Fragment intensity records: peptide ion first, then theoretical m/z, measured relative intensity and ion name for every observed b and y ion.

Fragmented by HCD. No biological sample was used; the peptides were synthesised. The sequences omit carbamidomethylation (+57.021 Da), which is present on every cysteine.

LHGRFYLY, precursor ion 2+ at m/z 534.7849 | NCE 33
<182.081, 39> [y1]
<251.150, 38> [b2]
<295.165, 11> [y2]
<306.174, 2> [b5^2+]
<387.706, 52> [b6^2+]
<444.248, 14> [b7^2+]
<464.273, 3> [b4]
<478.243, 100> [y7^2+]
<611.341, 4> [b5]
<761.398, 2> [y5]
<774.405, 31> [b6]
<818.420, 85> [y6]
<887.489, 11> [b7]
<955.478, 12> [y7]

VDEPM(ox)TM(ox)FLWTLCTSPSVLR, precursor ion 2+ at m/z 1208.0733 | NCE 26
<175.119, 5> [y1]
<288.203, 4> [y2]
<387.271, 3> [y3]
<571.356, 26> [y5]
<658.388, 17> [y6]
<689.281, 5> [b6]
<759.436, 8> [y7]
<836.316, 9> [b7]
<919.467, 31> [y8]
<983.385, 9> [b8]
<1032.551, 15> [y9]
<1036.504, 100> [y17^2+]
<1096.469, 16> [b9]
<1101.026, 5> [y18^2+]
<1133.598, 48> [y10]
<1282.548, 12> [b10]
<1319.678, 34> [y11]
<1432.762, 11> [y12]
<1579.830, 8> [y13]

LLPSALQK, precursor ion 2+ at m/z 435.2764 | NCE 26
<147.113, 5> [y1]
<227.175, 21> [b2]
<275.171, 4> [y2]
<322.192, 100> [y6^2+]
<378.734, 2> [y7^2+]
<388.255, 3> [y3]
<459.293, 4> [y4]
<546.325, 10> [y5]
<643.377, 92> [y6]

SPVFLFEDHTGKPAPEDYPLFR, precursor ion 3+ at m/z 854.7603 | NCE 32
<175.119, 18> [y1]
<185.092, 55> [b2]
<284.160, 54> [b3]
<431.229, 33> [b4]
<518.759, 33> [y8^2+]
<532.324, 23> [y4]
<544.313, 17> [b5]
<602.803, 5> [y10^2+]
<691.381, 4> [b6]
<695.388, 80> [y5]
<745.886, 5> [y13^2+]
<810.414, 16> [y6]
<814.415, 23> [y14^2+]
<820.424, 3> [b7]
<871.928, 11> [y15^2+]
<934.447, 4> [b17^2+]
<936.450, 14> [y16^2+]
<939.457, 8> [y7]
<1009.984, 27> [y17^2+]
<1036.510, 54> [y8]
<1066.526, 26> [y18^2+]
<1072.510, 5> [b9]
<1107.547, 12> [y9]
<1140.060, 39> [y19^2+]
<1173.557, 5> [b10]
<1189.594, 16> [y20^2+]
<1194.581, 3> [b21^2+]
<1204.600, 100> [y10]
<1358.674, 6> [b12]
<1389.716, 16> [y12]
<1490.764, 9> [y13]

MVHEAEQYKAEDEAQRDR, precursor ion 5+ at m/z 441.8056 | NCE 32
<175.119, 22> [y1]
<287.656, 1> [y4^2+]
<290.146, 3> [y2]
<323.175, 17> [y5^2+]
<368.175, 6> [b3]
<387.696, 40> [y6^2+]
<406.534, 5> [y10^3+]
<445.210, 21> [y7^2+]
<460.888, 3> [y11^3+]
<497.218, 6> [b4]
<503.574, 2> [y12^3+]
<509.731, 27> [y8^2+]
<545.250, 100> [y9^2+]
<546.589, 3> [y13^3+]
<568.255, 5> [b5]
<570.268, 5> [y14^3+]
<609.297, 33> [y10^2+]
<613.282, 7> [y15^3+]
<658.968, 4> [y16^3+]
<690.829, 19> [y11^2+]
<697.297, 3> [b6]
<754.858, 4> [y12^2+]
<774.385, 2> [y6]
<819.379, 3> [y13^2+]
<854.898, 2> [y14^2+]
<919.419, 2> [y15^2+]

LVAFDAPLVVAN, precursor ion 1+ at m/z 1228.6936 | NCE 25
<213.160, 3> [b2]
<284.197, 8> [b3]
<303.166, 1> [y3]
<402.235, 2> [y4]
<431.265, 3> [b4]
<546.292, 10> [b5]
<612.372, 100> [y6]
<617.329, 51> [b6]
<683.409, 18> [y7]
<714.382, 35> [b7]
<827.466, 53> [b8]
<926.535, 99> [b9]
<945.504, 3> [y9]
<1016.541, 2> [y10]
<1025.603, 49> [b10]
<1096.640, 14> [b11]

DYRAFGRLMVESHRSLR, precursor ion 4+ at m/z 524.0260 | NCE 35
<175.119, 80> [y1]
<378.217, 100> [y6^2+]
<433.717, 20> [b7^2+]
<492.273, 60> [y8^2+]
<529.956, 20> [y13^3+]
<553.635, 60> [y14^3+]
<557.793, 60> [y9^2+]
<614.335, 40> [y10^2+]
<669.835, 20> [b11^2+]

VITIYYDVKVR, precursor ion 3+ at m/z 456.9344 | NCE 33
<175.119, 19> [y1]
<213.160, 30> [b2]
<251.179, 9> [y4^2+]
<274.187, 9> [y2]
<308.692, 3> [y5^2+]
<314.207, 3> [b3]
<390.224, 15> [y6^2+]
<471.756, 48> [y7^2+]
<501.351, 34> [y4]
<528.298, 9> [y8^2+]
<578.822, 10> [y9^2+]
<616.378, 46> [y5]
<635.364, 2> [y10^2+]
<779.441, 58> [y6]
<942.504, 100> [y7]
<1055.588, 6> [y8]
<1156.636, 2> [y9]

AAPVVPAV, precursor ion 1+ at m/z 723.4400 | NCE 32
<189.123, 4> [y2]
<240.134, 30> [b3]
<286.176, 100> [y3]
<339.203, 87> [b4]
<385.245, 16> [y4]
<438.271, 41> [b5]
<535.324, 2> [b6]
<581.366, 8> [y6]
<606.361, 1> [b7]

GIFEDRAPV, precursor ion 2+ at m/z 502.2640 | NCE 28
<171.113, 21> [b2]
<215.139, 29> [y2]
<286.176, 2> [y3]
<318.181, 6> [b3]
<417.211, 51> [y7^2+]
<442.277, 7> [y4]
<443.725, 2> [b8^2+]
<557.304, 52> [y5]
<686.347, 60> [y6]
<718.352, 5> [b6]
<789.389, 16> [b7]
<833.415, 100> [y7]

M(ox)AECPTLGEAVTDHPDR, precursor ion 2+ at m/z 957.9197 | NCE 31
<175.119, 14> [y1]
<219.080, 52> [b2]
<290.146, 3> [y2]
<348.122, 52> [b3]
<387.199, 44> [y3]
<508.153, 24> [b4]
<524.258, 91> [y4]
<548.755, 1> [y10^2+]
<605.297, 4> [y11^2+]
<639.284, 8> [y5]
<655.820, 2> [y12^2+]
<704.347, 28> [y13^2+]
<706.253, 4> [b6]
<740.332, 28> [y6]
<784.362, 22> [y14^2+]
<819.338, 7> [b7]
<839.401, 15> [y7]
<848.883, 5> [y15^2+]
<876.359, 2> [b8]
<910.438, 26> [y8]
<1005.402, 3> [b9]
<1039.480, 13> [y9]
<1076.439, 2> [b10]
<1096.502, 90> [y10]
<1175.507, 1> [b11]
<1209.586, 23> [y11]
<1310.634, 13> [y12]
<1407.686, 100> [y13]
<1528.641, 4> [b14]
<1567.717, 17> [y14]
<1696.760, 4> [y15]

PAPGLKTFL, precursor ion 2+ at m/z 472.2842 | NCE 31
<132.102, 13> [y1]
<169.097, 62> [b2]
<279.170, 6> [y2]
<311.202, 3> [y5^2+]
<388.239, 100> [y7^2+]
<423.758, 1> [y8^2+]
<436.255, 2> [b5]
<508.313, 17> [y4]
<564.350, 1> [b6]
<621.397, 8> [y5]
<678.419, 25> [y6]
<775.471, 80> [y7]
<846.508, 12> [y8]

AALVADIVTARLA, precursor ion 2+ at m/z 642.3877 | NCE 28
<143.081, 6> [b2]
<203.139, 6> [y2]
<256.166, 78> [b3]
<355.234, 33> [b4]
<359.240, 9> [y3]
<426.271, 11> [b5]
<430.277, 13> [y4]
<514.809, 2> [y10^2+]
<531.325, 35> [y5]
<541.298, 18> [b6]
<571.351, 3> [y11^2+]
<630.393, 54> [y6]
<654.382, 12> [b7]
<743.477, 24> [y7]
<753.451, 4> [b8]
<854.498, 1> [b9]
<858.504, 52> [y8]
<929.541, 100> [y9]
<1028.610, 29> [y10]
<1081.636, 6> [b11]
<1141.694, 3> [y11]